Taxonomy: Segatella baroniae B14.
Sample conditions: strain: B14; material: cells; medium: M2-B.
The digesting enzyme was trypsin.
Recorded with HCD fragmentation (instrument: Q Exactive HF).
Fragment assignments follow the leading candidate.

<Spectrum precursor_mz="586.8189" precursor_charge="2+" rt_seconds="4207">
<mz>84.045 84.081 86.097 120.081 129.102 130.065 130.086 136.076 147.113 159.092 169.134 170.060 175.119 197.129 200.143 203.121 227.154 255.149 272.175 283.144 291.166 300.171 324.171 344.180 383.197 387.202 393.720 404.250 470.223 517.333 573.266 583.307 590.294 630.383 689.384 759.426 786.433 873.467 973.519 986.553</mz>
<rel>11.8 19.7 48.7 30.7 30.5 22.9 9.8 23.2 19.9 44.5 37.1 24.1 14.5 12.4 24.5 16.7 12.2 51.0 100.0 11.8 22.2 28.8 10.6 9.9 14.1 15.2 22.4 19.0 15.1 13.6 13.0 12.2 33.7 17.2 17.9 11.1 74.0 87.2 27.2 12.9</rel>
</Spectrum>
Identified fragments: immonium K-NH3 = 84.081, immonium L/I = 86.097, y1-H2O = 129.102, y1-NH3 = 130.086, y1 = 147.113, immonium W = 159.092, a2 = 272.175, y3 = 291.166, b2 = 300.171, b3 = 387.202, y8 2+ = 393.720, y4 = 404.250, y5 = 517.333, internal PGDIIS = 583.307, y7 = 689.384, y8 = 786.433, y9 = 873.467, y10 = 986.553
Likeliest peptide: WLSPGDIISGK (prob. 99%)
Mods: none; Formula: C54H85N13O16; Theoretical neutral mass: 1171.6237 Da; Cleavages seen: 8 of 10; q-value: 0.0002; Taxon: Segatella baroniae; Observed mass: 1171.623 Da
Another precursor seems to contribute: AKDFQPVVDEAEALVK, 3+, precursor 586.98. Ions: b5 = 590.294, y6 = 630.383, y7 = 759.426, y9 = 973.519